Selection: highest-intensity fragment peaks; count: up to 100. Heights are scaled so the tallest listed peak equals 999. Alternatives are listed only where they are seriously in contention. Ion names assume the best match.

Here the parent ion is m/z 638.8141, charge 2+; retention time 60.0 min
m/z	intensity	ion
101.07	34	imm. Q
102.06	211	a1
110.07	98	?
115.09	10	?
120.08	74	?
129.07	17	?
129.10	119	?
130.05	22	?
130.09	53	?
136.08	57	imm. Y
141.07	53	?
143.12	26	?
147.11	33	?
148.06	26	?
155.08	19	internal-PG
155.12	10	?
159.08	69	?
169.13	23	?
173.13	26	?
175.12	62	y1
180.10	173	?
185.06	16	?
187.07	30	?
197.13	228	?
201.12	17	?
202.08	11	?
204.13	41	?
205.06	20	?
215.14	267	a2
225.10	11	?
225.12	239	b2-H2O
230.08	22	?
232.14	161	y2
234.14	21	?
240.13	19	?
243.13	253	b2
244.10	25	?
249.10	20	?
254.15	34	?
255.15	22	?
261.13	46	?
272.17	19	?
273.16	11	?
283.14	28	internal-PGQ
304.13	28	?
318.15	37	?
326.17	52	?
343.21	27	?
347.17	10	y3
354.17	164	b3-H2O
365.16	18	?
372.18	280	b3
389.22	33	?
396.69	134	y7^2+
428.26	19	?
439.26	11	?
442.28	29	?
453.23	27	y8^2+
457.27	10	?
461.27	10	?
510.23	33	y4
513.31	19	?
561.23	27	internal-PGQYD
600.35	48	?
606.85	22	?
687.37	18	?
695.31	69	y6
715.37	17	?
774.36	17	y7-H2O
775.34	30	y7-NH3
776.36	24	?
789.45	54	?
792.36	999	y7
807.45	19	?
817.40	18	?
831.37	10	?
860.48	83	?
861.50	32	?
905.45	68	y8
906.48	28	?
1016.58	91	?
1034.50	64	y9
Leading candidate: ELEIPGQYDGR
How sure: very high
Also possible: none found
Modified residues: none | Formula: C55H85N15O20 | Calculated monoisotopic mass: 1275.6095 Da | Matched intensity: 60% | Source protein: DNA-dependent protein kinase catalytic subunit (PRKDC, P78527) | Position in protein: 3698-3708 | Stretches of unproven order: E1-L2, G6-Q7

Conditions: Sample organism: Homo sapiens. The sample: treatment: SP1 motif DNA; method: label-free. Fragmented by HCD.